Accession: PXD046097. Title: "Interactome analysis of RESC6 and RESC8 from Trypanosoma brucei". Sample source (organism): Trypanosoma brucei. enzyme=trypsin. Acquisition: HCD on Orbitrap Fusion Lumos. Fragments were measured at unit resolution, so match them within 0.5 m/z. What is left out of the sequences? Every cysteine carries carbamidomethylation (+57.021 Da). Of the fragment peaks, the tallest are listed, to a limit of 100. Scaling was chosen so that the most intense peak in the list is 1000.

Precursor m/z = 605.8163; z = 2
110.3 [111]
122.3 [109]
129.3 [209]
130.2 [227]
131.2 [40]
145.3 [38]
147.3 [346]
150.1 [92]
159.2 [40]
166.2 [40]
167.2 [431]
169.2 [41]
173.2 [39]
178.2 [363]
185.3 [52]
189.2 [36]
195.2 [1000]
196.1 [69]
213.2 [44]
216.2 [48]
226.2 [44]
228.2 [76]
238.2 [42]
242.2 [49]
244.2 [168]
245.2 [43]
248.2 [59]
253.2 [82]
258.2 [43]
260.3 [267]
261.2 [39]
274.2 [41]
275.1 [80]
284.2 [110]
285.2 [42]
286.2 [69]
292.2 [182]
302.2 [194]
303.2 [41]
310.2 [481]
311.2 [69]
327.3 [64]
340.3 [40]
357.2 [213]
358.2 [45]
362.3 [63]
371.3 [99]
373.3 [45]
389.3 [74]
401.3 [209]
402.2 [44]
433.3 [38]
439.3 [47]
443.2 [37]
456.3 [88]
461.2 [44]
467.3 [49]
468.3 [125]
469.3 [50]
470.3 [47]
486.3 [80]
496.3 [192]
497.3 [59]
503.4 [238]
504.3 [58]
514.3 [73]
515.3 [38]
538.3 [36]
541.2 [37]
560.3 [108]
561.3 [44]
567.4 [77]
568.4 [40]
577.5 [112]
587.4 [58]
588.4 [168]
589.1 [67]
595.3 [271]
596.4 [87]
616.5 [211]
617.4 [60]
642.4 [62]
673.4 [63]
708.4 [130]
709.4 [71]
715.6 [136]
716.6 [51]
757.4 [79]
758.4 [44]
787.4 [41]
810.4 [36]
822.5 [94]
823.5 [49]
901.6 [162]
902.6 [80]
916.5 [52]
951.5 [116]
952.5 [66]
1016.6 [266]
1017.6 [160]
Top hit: GHDWVINEIK - near certain
Molecular formula: C55H83N15O16 | Theoretical neutral mass: 1209.6142 Da | Intensity explained: 59% | Measured neutral mass: 1209.618 Da | Order taken from the database: G1-H2
Annotation:
  110.3 H immonium
  129.3 y1-H2O
  130.2 y1-NH3
  147.3 y1
  159.2 W immonium
  167.2 a2
  195.2 b2
  260.3 y2
  292.2 b3-H2O
  310.2 b3
  371.3 y3-H2O
  389.3 y3
  468.3 a4
  486.3 y4-NH3
  496.3 b4
  497.3 b4 iso1
  503.4 y4
  504.3 y4 iso1
  567.4 a5
  577.5 y9++ or b5-H2O
  595.3 b5
  596.4 b5 iso1
  616.5 y5
  617.4 y5 iso1
  708.4 b6
  709.4 b6 iso1
  715.6 y6
  716.6 y6 iso1
  822.5 b7
  823.5 b7 iso1
  901.6 y7
  902.6 y7 iso1
  951.5 b8
  952.5 b8 iso1
  1016.6 y8
  1017.6 y8 iso1